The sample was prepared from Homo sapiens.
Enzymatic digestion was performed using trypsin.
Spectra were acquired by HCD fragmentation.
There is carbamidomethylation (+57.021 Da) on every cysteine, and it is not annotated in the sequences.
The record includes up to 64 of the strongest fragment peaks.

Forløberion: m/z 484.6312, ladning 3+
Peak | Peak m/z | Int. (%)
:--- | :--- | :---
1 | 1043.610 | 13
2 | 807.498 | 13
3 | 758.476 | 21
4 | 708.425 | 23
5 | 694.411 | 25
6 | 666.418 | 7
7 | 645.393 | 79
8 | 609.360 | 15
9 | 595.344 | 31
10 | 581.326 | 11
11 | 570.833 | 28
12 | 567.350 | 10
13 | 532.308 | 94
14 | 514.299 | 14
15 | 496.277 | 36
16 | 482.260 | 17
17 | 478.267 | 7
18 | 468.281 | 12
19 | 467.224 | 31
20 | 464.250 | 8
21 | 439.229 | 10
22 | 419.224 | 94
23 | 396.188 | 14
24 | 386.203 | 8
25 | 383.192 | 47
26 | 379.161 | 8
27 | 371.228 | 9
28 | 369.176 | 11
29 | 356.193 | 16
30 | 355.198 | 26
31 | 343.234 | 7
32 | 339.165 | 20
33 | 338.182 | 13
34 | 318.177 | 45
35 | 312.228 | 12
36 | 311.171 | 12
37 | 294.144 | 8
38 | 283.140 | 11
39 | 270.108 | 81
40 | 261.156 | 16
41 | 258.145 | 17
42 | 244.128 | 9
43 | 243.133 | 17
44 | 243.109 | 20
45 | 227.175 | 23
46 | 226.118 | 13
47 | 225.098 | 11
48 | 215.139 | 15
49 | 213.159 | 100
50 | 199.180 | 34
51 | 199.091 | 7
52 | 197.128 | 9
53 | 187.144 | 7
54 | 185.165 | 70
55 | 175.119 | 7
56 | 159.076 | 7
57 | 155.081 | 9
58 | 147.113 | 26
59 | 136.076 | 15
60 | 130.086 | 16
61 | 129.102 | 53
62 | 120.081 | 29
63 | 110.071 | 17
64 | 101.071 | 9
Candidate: VLVPGDLLILTGNK
Chance of being right: 99%
Other possibilities: none in contention
Formula: C67H118N16O19
Monoisotopic mass: 1450.8759 Da
Error: -2.9 ppm
Intensity explained: 71%
Bonds covered: 11 of 13
Protein's organism: Homo sapiens
Observed mass: 1450.872 Da
Order not shown by the fragments: V1-L2, G5-D6
Fragment annotation:
129.10  y1-H2O
130.09  y1-NH3
147.11  y1
155.08  internal PG
159.08  internal TG
185.17  a2
187.14  internal LT-CO
197.13  internal VP
199.18  internal LL-CO
213.16  b2
215.14  internal LT
227.18  internal LL
244.13  y2-NH3
258.15  y5-NH3²⁺
261.16  y2
270.11  internal PGD
312.23  b3
318.18  y3
369.18  internal VPGD
371.23  y7-NH3²⁺
383.19  internal PGDL
386.20  internal LTGN
419.22  y4
496.28  internal PGDLL
514.30  y5-H2O
532.31  y5
570.83  y11²⁺
581.33  b6
609.36  internal PGDLLI
645.39  y6
666.42  a7
694.41  b7
758.48  y7
807.50  b8
1043.61  y10